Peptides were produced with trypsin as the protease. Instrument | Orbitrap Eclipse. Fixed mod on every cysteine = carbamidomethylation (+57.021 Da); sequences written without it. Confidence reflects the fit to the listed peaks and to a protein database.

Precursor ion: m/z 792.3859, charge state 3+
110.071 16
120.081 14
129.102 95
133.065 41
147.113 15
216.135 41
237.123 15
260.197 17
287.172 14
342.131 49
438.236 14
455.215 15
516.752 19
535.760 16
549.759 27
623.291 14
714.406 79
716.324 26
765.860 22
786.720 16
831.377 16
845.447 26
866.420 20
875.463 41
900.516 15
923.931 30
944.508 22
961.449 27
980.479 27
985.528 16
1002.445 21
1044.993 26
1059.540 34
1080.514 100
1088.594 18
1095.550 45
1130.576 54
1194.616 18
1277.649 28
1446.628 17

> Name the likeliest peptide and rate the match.
SKAEIDTTDHFADVMPEDLIK 99%

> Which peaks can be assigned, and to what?
110.07: immonium H, 120.08: immonium F, 129.10: y1-H2O, 147.11: y1, 216.14: b2, 260.20: y2, 287.17: b3, 342.13: int(PED), 455.22: int(PEDL), 549.76: b10(2+), 623.29: b11(2+), 714.41: y6, 716.32: b13(2+), 765.86: b14(2+), 786.72: p-NH3(3+), 831.38: b15(2+), 845.45: y7, 866.42: y15(2+), 923.93: y16(2+), 944.51: y8, 961.45: b9, 980.48: y17(2+), 1044.99: y18(2+), 1059.54: y9, 1080.51: y19(2+), 1130.58: y10, 1277.65: y11

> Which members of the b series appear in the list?
b2, b3, b9, b10, b11, b13, b14 and b15.

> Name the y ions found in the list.
y1, y2, y6, y7, y8, y9, y10, y11, y15, y16, y17, y18 and y19.